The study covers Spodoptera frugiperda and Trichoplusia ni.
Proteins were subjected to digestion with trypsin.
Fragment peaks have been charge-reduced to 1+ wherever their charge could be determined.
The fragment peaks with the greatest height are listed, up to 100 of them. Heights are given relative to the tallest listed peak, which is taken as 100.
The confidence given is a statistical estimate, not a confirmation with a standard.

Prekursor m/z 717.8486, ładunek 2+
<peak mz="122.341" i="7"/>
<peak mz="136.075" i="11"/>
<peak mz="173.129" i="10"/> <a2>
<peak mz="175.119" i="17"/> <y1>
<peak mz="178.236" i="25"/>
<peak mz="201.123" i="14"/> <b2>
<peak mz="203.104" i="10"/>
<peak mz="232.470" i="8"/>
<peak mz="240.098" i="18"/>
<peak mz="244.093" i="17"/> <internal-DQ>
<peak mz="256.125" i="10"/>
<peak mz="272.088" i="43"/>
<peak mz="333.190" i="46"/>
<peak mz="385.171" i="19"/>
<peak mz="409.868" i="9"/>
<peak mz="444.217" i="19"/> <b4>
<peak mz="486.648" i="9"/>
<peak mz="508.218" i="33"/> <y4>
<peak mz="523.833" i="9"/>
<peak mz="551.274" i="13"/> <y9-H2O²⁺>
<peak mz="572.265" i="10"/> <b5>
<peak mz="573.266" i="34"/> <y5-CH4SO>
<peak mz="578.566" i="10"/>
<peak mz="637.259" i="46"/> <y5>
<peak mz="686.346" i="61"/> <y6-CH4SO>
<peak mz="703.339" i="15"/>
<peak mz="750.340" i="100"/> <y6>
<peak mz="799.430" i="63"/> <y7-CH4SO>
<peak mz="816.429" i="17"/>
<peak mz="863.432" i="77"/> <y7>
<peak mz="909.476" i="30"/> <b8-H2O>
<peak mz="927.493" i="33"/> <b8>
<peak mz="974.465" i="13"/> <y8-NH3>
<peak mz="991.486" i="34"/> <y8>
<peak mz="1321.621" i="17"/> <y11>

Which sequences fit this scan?
1. ISDQQLLEAM[Oxidation]DR | 99%

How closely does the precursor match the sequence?
The calculated m/z is 717.8483, so the error is +0.4 ppm.

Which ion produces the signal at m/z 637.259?
m/z 637.259 is y5: the last 5 residues (EAMDR), charge 1+.